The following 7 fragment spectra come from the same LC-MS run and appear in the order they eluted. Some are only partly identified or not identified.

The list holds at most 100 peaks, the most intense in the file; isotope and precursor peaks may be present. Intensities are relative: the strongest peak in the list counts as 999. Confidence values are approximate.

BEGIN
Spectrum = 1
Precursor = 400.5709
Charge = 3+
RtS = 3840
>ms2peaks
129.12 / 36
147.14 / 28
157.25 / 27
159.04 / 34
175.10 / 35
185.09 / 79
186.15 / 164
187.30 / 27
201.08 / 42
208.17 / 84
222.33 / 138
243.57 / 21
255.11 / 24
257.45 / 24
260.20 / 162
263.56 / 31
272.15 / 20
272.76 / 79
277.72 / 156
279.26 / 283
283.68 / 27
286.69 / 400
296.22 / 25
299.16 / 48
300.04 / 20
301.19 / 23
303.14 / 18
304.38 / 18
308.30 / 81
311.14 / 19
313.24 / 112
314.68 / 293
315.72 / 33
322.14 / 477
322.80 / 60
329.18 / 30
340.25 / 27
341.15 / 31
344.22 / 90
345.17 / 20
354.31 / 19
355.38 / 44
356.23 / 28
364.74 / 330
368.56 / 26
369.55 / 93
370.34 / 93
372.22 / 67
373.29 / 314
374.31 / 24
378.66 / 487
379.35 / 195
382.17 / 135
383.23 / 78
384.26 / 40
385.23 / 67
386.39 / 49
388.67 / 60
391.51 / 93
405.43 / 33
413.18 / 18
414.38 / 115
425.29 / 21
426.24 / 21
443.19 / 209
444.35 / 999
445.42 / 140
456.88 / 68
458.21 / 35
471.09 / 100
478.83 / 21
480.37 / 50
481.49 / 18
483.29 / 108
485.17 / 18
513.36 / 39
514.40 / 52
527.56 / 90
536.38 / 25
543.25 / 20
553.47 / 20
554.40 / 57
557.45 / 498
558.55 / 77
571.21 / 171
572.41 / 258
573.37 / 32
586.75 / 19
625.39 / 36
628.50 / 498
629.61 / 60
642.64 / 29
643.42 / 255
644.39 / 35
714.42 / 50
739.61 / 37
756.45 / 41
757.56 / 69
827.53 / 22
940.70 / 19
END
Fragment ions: 129.12 -> y1-18; 147.14 -> y1; 186.15 -> b2; 222.33 -> b5(2+); 260.20 -> y2; 277.72 -> b6-18(2+); 279.26 -> y5(2+); 286.69 -> b6(2+); 301.19 -> b3; 313.24 -> b7-18(2+); 314.68 -> y6(2+); 322.14 -> b7(2+); 344.22 -> a4; 372.22 -> b4; 373.29 -> y3; 374.31 -> y3 iso1; 378.66 -> b8(2+); 379.35 -> y7(2+); 414.38 -> b9(2+); 425.29 -> b5-18; 443.19 -> b5; 444.35 -> y4; 445.42 -> y4 iso1; 471.09 -> b10(2+); 527.56 -> b11(2+); 557.45 -> y5; 558.55 -> y5 iso1; 628.50 -> y6; 629.61 -> y6 iso1; 643.42 -> b7; 644.39 -> b7 iso1; 756.45 -> b8; 757.56 -> y7; 827.53 -> b9
Top hit: GKN[+0.9840]AAEAIAILK, probability 95%
Matched intensity: 66%

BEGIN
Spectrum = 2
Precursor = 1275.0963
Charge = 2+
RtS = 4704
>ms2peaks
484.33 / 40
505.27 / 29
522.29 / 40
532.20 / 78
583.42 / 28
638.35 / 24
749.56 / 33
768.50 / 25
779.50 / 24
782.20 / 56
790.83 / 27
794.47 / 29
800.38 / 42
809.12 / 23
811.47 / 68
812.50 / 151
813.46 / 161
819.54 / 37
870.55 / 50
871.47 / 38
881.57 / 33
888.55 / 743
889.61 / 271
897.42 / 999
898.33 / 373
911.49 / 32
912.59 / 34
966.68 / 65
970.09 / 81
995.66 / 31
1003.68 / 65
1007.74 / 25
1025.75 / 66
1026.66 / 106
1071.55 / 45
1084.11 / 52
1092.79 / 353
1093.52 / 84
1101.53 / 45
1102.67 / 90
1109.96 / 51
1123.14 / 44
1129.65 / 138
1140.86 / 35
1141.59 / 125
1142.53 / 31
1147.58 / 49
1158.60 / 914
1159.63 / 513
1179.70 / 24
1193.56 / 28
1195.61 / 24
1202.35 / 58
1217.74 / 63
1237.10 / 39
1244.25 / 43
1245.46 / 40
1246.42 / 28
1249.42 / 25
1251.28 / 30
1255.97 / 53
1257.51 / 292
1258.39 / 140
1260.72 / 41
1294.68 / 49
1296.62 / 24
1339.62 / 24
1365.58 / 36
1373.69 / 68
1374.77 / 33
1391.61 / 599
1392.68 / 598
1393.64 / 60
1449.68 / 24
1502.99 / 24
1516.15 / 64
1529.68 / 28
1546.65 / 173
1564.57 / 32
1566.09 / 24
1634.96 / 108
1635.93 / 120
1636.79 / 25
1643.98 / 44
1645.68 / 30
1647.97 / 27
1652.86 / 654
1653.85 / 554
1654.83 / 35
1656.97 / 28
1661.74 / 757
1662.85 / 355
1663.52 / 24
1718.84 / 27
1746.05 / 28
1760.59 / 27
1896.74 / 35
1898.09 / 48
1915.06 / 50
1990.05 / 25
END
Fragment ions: 505.27 -> b4-17; 522.29 -> b4; 532.20 -> y4; 813.46 -> y7-18; 870.55 -> y8-18; 888.55 -> y8; 889.61 -> y8 iso1; 897.42 -> b7; 898.33 -> b7 iso1; 1003.68 -> y9; 1092.79 -> y19(2+); 1102.67 -> y10; 1129.65 -> b9-18; 1141.59 -> y11-18; 1147.58 -> b9; 1159.63 -> y11; 1373.69 -> b11-17; 1374.77 -> b11-17 iso1; 1529.68 -> b13-17; 1546.65 -> b13; 1634.96 -> y15-18; 1635.93 -> y15-17; 1636.79 -> y15-17 iso1; 1652.86 -> y15; 1653.85 -> y15 iso1; 1661.74 -> b14; 1662.85 -> b14 iso1; 1718.84 -> b15
Top hit: SYDRPYDHLENGVN[+0.9840]GVTVEDIR, probability 95%
Matched intensity: 57%

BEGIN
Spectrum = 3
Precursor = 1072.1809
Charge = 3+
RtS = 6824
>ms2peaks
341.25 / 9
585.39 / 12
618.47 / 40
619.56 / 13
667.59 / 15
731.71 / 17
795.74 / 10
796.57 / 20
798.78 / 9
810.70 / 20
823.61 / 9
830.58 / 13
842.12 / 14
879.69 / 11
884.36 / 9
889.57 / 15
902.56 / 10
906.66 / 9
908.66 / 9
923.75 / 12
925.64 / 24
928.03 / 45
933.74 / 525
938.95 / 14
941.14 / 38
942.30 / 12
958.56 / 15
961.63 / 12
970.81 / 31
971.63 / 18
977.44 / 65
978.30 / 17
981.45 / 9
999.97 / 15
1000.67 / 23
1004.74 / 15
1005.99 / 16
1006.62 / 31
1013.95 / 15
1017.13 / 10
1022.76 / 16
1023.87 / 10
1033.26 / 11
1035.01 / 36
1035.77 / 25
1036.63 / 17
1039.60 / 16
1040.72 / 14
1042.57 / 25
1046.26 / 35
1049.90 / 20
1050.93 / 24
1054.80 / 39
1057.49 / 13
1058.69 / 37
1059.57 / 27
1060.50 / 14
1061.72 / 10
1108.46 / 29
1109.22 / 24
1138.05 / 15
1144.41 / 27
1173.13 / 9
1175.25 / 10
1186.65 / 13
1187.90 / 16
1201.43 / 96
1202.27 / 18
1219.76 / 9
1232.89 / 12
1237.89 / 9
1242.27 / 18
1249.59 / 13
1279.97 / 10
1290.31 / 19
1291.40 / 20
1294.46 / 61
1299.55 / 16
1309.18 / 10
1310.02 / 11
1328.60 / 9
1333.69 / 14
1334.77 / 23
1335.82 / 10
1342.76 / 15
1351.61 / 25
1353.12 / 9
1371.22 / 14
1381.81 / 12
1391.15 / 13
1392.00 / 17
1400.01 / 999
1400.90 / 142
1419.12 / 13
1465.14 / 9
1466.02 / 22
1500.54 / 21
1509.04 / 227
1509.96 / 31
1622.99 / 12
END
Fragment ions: 928.03 -> b8; 933.74 -> y24(3+); 1035.01 -> y18(2+); 1046.26 -> y10; 1108.46 -> y19(2+); 1201.43 -> y21(2+); 1400.01 -> y24(2+); 1509.04 -> y26(2+)
Top hit: VVSMPNWNAFEQQ[+0.9840]SEEYKESVIPSSVTK, probability 45%; VVSMPNWNAFEQ[+0.9840]QSEEYKESVIPSSVTK, probability 45%
The peaks do not settle the modification site.

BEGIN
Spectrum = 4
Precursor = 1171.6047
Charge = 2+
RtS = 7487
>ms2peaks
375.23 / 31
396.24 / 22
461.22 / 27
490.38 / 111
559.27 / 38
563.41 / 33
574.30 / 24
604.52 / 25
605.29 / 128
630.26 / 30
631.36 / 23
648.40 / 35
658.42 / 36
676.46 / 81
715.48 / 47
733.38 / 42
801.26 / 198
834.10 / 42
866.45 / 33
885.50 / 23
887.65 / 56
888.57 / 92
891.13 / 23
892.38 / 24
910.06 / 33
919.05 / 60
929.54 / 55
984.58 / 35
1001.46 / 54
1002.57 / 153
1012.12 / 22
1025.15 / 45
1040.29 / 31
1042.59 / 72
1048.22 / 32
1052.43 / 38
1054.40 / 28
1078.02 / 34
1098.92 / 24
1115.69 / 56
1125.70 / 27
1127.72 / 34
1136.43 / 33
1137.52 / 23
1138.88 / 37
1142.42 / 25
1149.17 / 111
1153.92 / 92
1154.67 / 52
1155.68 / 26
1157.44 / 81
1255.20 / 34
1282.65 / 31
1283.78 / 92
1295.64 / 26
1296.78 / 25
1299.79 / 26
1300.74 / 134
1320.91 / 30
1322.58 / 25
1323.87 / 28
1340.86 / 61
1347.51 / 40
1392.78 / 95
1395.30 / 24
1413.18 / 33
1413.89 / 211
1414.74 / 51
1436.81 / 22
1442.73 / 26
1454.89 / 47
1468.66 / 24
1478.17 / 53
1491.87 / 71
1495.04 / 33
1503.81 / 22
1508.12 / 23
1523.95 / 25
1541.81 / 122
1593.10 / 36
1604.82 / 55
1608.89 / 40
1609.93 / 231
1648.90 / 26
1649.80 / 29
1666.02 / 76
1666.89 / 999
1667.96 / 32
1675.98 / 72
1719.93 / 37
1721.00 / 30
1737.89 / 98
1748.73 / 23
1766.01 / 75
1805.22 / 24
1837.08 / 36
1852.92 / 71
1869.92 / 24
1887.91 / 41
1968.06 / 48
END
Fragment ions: 375.23 -> y3; 490.38 -> y4; 559.27 -> b6-18; 605.29 -> y5; 648.40 -> a7; 658.42 -> b7-18; 676.46 -> b7; 715.48 -> b8-18; 733.38 -> b8; 801.26 -> y7; 888.57 -> y8; 929.54 -> b10; 984.58 -> y9-18; 1002.57 -> y9; 1042.59 -> b11; 1115.69 -> y10; 1154.67 -> y11-18; 1282.65 -> y12-18; 1283.78 -> y12-17; 1300.74 -> y12; 1323.87 -> b14-17; 1340.86 -> b14; 1413.89 -> y13; 1414.74 -> y13 iso1; 1436.81 -> b15-18; 1454.89 -> b15; 1523.95 -> b16-18; 1541.81 -> b16; 1609.93 -> y15; 1648.90 -> y16-18; 1666.89 -> y16; 1667.96 -> y16 iso1; 1719.93 -> b18-18; 1737.89 -> b18; 1766.01 -> y17; 1837.08 -> y18; 1852.92 -> b19; 1968.06 -> b20
Top hit: LGGYDAVGPVLQGLNSPVN[+0.9840]DLSR, probability 98%
Matched intensity: 62%

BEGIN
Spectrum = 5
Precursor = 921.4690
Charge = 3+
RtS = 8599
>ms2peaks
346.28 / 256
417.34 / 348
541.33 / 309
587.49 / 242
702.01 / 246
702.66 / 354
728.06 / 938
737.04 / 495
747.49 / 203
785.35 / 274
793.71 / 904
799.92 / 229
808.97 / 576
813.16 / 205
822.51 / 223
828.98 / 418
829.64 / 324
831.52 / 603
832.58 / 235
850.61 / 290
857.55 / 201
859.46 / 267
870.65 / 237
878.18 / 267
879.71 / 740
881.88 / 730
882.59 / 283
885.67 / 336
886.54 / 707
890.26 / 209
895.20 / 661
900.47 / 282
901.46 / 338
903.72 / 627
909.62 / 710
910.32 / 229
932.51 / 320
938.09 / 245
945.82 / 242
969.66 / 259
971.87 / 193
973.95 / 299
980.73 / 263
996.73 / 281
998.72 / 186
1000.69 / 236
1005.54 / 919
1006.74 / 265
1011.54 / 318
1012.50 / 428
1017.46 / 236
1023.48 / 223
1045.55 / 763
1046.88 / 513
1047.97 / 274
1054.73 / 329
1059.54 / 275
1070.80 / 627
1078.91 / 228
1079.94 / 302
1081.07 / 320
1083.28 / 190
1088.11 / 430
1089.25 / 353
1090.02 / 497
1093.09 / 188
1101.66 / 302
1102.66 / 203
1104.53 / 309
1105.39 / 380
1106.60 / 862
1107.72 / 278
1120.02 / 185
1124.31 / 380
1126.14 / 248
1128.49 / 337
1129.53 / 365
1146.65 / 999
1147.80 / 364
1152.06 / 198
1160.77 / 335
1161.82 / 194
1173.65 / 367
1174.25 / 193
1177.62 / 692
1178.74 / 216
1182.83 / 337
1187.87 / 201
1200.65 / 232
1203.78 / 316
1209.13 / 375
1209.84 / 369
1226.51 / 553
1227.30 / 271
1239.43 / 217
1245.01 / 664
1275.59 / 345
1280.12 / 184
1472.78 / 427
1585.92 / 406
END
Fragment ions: -
Top hit: not identified

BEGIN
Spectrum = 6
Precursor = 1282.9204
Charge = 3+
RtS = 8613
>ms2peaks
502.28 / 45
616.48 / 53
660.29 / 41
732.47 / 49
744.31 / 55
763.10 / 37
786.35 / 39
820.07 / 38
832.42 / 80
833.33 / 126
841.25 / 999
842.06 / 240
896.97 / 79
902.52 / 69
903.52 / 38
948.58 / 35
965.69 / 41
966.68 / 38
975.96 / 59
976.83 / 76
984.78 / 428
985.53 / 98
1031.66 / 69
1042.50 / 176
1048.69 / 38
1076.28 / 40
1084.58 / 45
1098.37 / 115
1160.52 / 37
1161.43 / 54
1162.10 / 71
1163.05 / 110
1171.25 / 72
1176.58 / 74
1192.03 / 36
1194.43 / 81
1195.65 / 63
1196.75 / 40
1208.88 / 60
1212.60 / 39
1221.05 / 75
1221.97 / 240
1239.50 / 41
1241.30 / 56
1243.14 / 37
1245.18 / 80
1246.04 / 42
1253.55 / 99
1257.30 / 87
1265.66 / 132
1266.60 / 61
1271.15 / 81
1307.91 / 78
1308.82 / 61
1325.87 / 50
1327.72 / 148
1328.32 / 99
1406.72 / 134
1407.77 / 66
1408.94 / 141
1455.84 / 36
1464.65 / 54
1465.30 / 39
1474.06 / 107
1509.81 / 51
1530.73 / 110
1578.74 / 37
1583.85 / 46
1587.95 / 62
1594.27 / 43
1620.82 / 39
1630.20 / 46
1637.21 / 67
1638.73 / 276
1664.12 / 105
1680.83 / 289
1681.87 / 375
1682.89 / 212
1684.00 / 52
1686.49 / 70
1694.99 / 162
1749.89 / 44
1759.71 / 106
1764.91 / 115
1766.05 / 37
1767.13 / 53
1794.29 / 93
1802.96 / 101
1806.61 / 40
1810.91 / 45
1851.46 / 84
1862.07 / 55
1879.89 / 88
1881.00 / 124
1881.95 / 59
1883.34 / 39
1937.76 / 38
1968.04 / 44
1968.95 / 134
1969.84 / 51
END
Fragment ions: 502.28 -> y4; 616.48 -> y5; 841.25 -> y13(2+); 902.52 -> b8; 903.52 -> b8 iso1; 965.69 -> y7; 984.78 -> y16(2+); 1031.66 -> b9; 1176.58 -> b10-18; 1194.43 -> b10; 1221.05 -> y20(2+); 1406.72 -> b12; 1407.77 -> b12 iso1; 1408.94 -> y23(2+); 1583.85 -> y12; 1680.83 -> y13; 1681.87 -> y13 iso1; 1764.91 -> b15; 1766.05 -> b15 iso1; 1879.89 -> b16; 1881.00 -> b16 iso1; 1968.04 -> y16
Top hit: DKSELTDIEYIVTQEN[+0.9840]GTEPPFMNEYWNHFAK, probability 80%

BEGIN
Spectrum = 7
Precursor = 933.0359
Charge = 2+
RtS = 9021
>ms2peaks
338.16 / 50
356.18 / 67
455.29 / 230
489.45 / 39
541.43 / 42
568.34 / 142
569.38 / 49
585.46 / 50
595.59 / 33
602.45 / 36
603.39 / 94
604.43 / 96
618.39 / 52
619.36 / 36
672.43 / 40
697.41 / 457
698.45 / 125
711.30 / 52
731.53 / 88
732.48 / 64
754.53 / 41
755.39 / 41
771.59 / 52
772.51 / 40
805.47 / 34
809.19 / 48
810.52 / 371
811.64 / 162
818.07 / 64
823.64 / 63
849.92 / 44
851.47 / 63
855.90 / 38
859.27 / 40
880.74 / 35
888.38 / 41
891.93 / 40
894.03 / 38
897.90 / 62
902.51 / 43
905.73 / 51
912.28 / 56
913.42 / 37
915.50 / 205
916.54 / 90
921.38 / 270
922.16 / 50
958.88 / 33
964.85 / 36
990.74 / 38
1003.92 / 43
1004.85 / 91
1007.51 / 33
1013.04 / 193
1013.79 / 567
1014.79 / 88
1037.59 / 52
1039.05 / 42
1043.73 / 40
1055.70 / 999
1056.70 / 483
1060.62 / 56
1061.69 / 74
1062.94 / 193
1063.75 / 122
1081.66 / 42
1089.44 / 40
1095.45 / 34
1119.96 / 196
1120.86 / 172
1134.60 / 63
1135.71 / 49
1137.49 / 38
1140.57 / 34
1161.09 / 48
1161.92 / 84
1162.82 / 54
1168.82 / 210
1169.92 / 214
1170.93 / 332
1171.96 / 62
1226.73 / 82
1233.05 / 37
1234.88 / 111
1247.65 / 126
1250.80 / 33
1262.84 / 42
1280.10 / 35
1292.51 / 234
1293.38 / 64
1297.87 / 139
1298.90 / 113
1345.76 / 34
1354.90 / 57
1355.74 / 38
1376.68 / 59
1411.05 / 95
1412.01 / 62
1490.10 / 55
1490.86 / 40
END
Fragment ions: 338.16 -> b3-18; 356.18 -> b3; 455.29 -> b4; 489.45 -> y4; 568.34 -> b5; 569.38 -> b5 iso1; 618.39 -> y5; 697.41 -> b6; 698.45 -> b6 iso1; 731.53 -> y6; 810.52 -> b7; 811.64 -> b7 iso1; 1037.59 -> y9-18; 1055.70 -> y9; 1056.70 -> y9 iso1; 1134.60 -> b10; 1135.71 -> b10 iso1; 1168.82 -> y10; 1247.65 -> b11; 1297.87 -> y11; 1298.90 -> y11 iso1; 1411.05 -> y12; 1412.01 -> y12 iso1
Top hit: [+26.0157]-ISEVLELPNLIEIQTK, probability 90%
Matched intensity: 41%

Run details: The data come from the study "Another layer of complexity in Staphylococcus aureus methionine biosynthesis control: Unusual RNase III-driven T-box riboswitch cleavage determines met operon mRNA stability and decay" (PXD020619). Organism(s): Staphylococcus aureus subsp. aureus str. Newman. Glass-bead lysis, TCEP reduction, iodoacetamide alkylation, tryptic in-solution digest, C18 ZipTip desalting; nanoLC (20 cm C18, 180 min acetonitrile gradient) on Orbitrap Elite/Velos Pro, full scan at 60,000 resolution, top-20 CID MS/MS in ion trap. Digestion of the proteins employed trypsin. Fragmentation used: CID. Fragment masses are of low resolution, good to about 0.5 m/z.